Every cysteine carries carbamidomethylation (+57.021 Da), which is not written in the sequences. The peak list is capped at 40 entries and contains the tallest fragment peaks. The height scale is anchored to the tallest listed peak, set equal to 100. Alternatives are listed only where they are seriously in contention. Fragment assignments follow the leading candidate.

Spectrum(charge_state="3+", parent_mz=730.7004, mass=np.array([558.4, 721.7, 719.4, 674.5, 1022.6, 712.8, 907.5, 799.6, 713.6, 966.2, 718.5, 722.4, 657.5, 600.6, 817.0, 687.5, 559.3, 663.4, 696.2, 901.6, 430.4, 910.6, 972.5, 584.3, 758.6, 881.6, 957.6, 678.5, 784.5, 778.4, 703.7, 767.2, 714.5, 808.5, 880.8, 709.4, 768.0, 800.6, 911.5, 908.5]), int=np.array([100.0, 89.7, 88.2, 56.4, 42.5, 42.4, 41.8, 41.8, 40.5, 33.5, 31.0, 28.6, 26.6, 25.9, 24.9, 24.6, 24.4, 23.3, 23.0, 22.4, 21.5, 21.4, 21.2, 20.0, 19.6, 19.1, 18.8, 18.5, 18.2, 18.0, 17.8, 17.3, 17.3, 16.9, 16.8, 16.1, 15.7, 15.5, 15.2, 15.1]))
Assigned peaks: y4 430.4, y5 558.4, y6 657.5, y8 799.6, b8 808.5, b13++ 696.2, b16++ 817.0, b19++ 966.2, b20++ 1022.6, b13-H2O++ 687.5, y5 isotope 559.3, y8 isotope 800.6
Peptide call: QHLLSGGDYGDTM(ox)AAVQGLLK
Reliability: 0.90
Modified residues: oxidation on M13 | Chemical formula: C94H152N26O32S | Calculated mass: 2189.0787 Da | Precursor mass error: +0.3 ppm | Bonds covered: 7 of 20 | Measured neutral mass: 2189.079 Da | Stretches of unproven order: Q1-D8, Y9-M13, G18-L19

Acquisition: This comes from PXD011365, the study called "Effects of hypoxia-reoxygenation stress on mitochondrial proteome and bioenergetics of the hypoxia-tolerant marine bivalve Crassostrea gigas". This one is from Magallana gigas. Experimental condition: material: gill mitochondria; extract: phosphoprotein-enriched mitochondrial proteins. The protease here was trypsin. Low-resolution MS/MS; allow 0.5 m/z on fragment masses.